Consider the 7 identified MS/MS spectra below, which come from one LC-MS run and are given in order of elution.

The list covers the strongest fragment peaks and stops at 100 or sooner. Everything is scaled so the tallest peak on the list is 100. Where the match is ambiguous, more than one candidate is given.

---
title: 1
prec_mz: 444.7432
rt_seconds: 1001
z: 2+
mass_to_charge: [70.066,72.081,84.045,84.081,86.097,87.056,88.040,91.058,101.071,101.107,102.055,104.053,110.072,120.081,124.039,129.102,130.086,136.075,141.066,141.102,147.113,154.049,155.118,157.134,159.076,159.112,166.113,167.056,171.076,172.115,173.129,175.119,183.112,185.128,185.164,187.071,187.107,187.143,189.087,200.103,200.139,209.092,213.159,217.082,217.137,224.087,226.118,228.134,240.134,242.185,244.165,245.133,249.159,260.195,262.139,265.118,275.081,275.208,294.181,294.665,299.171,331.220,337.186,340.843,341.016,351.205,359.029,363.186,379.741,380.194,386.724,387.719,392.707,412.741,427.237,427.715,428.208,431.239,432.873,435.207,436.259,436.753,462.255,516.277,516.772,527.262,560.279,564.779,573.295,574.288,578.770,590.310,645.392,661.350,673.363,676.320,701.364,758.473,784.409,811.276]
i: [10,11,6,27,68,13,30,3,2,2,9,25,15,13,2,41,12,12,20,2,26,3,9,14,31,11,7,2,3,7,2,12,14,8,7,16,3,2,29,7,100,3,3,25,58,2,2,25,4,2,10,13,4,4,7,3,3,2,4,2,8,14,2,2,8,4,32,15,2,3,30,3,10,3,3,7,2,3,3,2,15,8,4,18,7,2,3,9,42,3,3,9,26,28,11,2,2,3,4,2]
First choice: NLAQVTDK
How sure: 99%
Fragment ions: 72.081 (imm V); 84.045 (imm Q-NH3); 84.081 (imm K-NH3); 86.097 (imm L/I); 87.056 (a1); 88.040 (imm D); 101.071 (imm Q); 101.107 (imm K); 129.102 (y1-H2O); 130.086 (y1-NH3); 147.113 (y1); 200.139 (a2); 228.134 (b2); 262.139 (y2); 299.171 (b3); 363.186 (y3); 387.719 (y7^2); 462.255 (y4); 590.310 (y5); 661.350 (y6)

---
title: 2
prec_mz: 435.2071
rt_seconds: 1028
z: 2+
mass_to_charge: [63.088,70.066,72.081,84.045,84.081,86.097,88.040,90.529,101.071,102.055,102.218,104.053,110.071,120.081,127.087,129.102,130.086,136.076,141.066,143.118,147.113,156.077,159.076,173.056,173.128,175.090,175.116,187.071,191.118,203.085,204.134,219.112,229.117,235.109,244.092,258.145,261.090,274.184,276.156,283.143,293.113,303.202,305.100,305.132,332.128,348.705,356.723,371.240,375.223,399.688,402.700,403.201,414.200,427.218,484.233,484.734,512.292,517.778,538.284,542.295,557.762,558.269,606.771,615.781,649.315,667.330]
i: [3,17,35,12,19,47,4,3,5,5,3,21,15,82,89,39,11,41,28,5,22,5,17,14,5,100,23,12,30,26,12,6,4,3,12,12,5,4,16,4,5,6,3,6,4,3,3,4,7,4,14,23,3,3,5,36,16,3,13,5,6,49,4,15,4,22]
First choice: AMEYVEK
How sure: 99%
Fragment ions: 72.081 (imm V); 84.045 (imm E-H2O); 84.081 (imm K-NH3); 102.055 (imm E); 104.053 (imm M); 129.102 (y1-H2O); 130.086 (y1-NH3); 136.076 (imm Y); 147.113 (y1); 175.090 (a2); 203.085 (b2); 258.145 (y2-H2O); 276.156 (y2); 332.128 (b3); 375.223 (y3); 399.688 (y6^2); 538.284 (y4); 649.315 (y5-H2O); 667.330 (y5)

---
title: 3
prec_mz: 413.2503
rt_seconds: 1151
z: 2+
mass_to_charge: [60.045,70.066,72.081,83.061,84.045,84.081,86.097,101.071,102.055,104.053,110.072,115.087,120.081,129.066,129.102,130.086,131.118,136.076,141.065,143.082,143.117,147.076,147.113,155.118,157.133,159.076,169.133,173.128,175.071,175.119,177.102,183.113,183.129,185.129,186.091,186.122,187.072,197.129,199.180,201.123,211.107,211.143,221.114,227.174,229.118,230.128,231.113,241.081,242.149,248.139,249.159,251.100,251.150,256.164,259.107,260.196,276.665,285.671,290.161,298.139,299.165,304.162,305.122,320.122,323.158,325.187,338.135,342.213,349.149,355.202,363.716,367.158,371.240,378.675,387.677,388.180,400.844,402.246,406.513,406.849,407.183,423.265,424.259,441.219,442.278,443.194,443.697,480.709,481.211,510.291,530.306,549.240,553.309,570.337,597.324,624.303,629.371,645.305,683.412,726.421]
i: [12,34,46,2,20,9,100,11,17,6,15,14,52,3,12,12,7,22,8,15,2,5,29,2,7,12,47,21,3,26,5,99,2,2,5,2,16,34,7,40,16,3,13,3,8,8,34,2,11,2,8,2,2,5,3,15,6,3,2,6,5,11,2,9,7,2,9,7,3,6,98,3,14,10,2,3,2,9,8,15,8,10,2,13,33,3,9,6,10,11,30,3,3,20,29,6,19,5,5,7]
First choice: VPVQLNR
How sure: 95%
Fragment ions: 70.066 (imm P); 72.081 (imm V); 84.045 (imm Q-NH3); 86.097 (imm L/I); 101.071 (imm Q); 169.133 (a2); 175.119 (y1); 197.129 (b2); 325.187 (int. PVQ); 355.202 (y6-NH3^2); 363.716 (y6^2); 402.246 (y3); 424.259 (b4); 530.306 (y4); 629.371 (y5); 726.421 (y6)

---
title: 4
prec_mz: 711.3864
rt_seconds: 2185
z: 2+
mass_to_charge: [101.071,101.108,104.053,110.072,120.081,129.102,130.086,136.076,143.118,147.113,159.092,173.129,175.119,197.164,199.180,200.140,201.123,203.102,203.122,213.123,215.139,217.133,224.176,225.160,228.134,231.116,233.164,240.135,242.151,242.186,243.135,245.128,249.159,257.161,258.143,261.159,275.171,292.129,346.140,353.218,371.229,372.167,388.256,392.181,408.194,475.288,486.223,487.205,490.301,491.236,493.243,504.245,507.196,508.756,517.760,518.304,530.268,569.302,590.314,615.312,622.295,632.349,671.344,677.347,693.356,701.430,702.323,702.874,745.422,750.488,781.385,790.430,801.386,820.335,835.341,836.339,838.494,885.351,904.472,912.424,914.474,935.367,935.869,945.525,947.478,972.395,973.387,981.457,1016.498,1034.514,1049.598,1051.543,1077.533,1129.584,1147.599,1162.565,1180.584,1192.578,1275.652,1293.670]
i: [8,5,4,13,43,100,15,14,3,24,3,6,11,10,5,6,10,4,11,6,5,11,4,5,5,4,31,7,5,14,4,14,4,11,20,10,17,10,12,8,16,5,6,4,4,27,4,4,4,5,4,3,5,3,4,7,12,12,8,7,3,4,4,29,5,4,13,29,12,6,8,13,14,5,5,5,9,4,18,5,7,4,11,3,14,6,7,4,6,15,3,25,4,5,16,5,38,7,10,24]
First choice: KLEFNISDSLQK
How sure: 99%
Fragment ions: 101.071 (imm Q); 101.108 (a1); 120.081 (imm F); 129.102 (y1-H2O); 130.086 (y1-NH3); 147.113 (y1); 173.129 (int. IS-CO); 200.140 (int. NI-CO); 201.123 (int. IS); 215.139 (int. LE-CO); 224.176 (b2-H2O); 225.160 (b2-NH3); 228.134 (int. NI); 242.151 (int. LQ); 242.186 (b2); 243.135 (int. LE); 257.161 (y2-H2O); 258.143 (y2-NH3); 275.171 (y2); 353.218 (b3-H2O); 371.229 (b3); 388.256 (y3); 475.288 (y4); 504.245 (int. LEFN); 508.756 (b9-H2O^2); 517.760 (b9^2); 590.314 (y5); 615.312 (b5-NH3); 677.347 (y6); 702.874 (parent-NH3^2); 745.422 (b6); 790.430 (y7); 904.472 (y8); 947.478 (b8); 1016.498 (b9-H2O); 1034.514 (b9); 1051.543 (y9); 1129.584 (b10-H2O); 1147.599 (b10); 1162.565 (y10-H2O); 1180.584 (y10); 1275.652 (b11); 1293.670 (y11)

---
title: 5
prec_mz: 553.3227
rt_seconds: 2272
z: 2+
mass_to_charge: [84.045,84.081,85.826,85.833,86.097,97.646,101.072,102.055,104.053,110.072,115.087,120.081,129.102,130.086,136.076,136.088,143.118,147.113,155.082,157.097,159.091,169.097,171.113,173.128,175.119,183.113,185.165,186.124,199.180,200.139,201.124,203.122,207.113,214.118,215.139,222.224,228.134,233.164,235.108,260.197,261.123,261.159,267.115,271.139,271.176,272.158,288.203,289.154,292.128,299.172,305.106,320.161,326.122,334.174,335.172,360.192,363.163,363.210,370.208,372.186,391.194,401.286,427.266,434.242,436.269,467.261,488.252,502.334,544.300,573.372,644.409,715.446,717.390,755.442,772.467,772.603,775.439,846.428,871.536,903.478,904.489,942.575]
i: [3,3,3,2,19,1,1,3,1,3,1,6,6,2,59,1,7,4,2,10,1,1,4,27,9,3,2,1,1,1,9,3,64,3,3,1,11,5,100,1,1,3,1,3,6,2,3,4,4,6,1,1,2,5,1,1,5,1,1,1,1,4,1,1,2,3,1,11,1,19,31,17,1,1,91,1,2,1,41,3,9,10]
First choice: YAVGAAATILR
How sure: 99%
Fragment ions: 86.097 (imm L/I); 129.102 (int. VG-CO); 136.076 (imm Y); 143.118 (int. AV-CO); 157.097 (int. VG); 171.113 (int. AV); 175.119 (y1); 207.113 (a2); 214.118 (int. AAA); 215.139 (int. TI); 228.134 (int. AVG); 235.108 (b2); 271.139 (int. GAAA); 271.176 (y2-NH3); 288.203 (y2); 299.172 (int. AVGA); 334.174 (b3); 391.194 (b4); 401.286 (y3); 427.266 (y9-H2O^2); 436.269 (y9^2); 502.334 (y4); 573.372 (y5); 644.409 (y6); 715.446 (y7); 755.442 (y8-NH3); 772.467 (y8); 871.536 (y9); 942.575 (y10)

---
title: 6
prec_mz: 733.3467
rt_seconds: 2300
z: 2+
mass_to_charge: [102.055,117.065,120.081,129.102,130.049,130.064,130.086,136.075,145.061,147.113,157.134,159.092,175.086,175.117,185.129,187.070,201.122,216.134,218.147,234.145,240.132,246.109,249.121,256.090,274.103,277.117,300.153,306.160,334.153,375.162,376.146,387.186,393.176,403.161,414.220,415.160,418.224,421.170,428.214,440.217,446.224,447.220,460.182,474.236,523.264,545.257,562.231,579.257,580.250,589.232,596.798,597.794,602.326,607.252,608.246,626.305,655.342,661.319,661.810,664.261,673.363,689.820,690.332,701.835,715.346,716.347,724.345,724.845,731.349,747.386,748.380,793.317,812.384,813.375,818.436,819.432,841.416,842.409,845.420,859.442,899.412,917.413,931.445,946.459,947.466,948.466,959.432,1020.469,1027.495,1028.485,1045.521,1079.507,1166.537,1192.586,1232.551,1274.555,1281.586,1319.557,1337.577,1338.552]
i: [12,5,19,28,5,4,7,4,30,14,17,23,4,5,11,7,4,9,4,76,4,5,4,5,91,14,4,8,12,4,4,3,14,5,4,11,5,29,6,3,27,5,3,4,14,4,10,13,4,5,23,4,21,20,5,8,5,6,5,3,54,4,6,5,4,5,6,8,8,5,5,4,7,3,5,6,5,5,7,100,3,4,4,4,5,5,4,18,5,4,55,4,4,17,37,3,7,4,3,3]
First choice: SGEFWWARPDSK
How sure: 99%
Fragment ions: 102.055 (imm E); 117.065 (a2); 120.081 (imm F); 129.102 (y1-H2O); 130.086 (y1-NH3); 145.061 (b2); 147.113 (y1); 159.092 (imm W); 187.070 (int. GE); 216.134 (y2-H2O); 234.145 (y2); 246.109 (a3); 249.121 (int. EF-CO); 256.090 (b3-H2O); 274.103 (b3); 277.117 (int. EF); 306.160 (int. FW-CO); 334.153 (int. FW); 393.176 (a4); 403.161 (b4-H2O); 421.170 (b4); 428.214 (y4-H2O); 446.224 (y4); 523.264 (y8^2); 579.257 (a5); 596.798 (y9^2); 602.326 (y5); 607.252 (b5); 661.319 (y10^2); 673.363 (y6); 724.345 (parent-H2O^2); 724.845 (parent-H2O^2 M+1); 842.409 (y7-NH3); 859.442 (y7); 1020.469 (b8); 1028.485 (y8-NH3); 1045.521 (y8); 1192.586 (y9); 1232.551 (b10)

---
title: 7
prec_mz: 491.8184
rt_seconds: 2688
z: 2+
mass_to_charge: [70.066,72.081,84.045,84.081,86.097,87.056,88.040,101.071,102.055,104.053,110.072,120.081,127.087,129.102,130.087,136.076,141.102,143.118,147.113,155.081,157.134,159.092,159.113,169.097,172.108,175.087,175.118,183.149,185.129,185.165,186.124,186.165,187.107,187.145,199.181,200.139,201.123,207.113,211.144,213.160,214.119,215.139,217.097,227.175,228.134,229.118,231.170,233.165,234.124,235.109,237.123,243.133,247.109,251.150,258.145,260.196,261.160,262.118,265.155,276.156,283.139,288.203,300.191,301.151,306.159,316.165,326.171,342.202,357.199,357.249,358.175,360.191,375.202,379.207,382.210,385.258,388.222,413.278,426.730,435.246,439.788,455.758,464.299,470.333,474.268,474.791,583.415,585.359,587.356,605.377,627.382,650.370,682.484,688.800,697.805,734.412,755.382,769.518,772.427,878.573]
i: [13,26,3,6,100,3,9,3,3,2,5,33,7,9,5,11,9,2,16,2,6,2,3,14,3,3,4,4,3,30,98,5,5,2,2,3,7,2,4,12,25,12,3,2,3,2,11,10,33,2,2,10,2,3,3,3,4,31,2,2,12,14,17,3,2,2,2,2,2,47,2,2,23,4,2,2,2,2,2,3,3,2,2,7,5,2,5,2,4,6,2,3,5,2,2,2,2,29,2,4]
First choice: NVSVIIPIK
How sure: 99%
Fragment ions: 70.066 (imm P); 72.081 (imm V); 84.081 (imm K-NH3); 86.097 (imm L/I); 87.056 (a1); 129.102 (y1-H2O); 130.087 (y1-NH3); 147.113 (y1); 159.113 (int. VS-CO); 169.097 (int. VS-H2O); 183.149 (int. IP-CO); 185.165 (int. VI-CO); 186.124 (a2); 187.107 (int. VS); 199.181 (int. II-CO); 211.144 (int. IP); 213.160 (int. VI); 214.119 (b2); 227.175 (int. II); 260.196 (y2); 283.139 (b3-H2O); 300.191 (int. SVI); 301.151 (b3); 357.249 (y3); 382.210 (b4-H2O); 413.278 (int. SVII); 470.333 (y4); 583.415 (y5); 682.484 (y6); 769.518 (y7)

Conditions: Taxonomy: Psylliodes chrysocephalus. Experimental condition: material: whole body, adult females (pool of 4). Protein digestion was performed with trypsin. Instrument used: Q Exactive. Fragmentation used: HCD.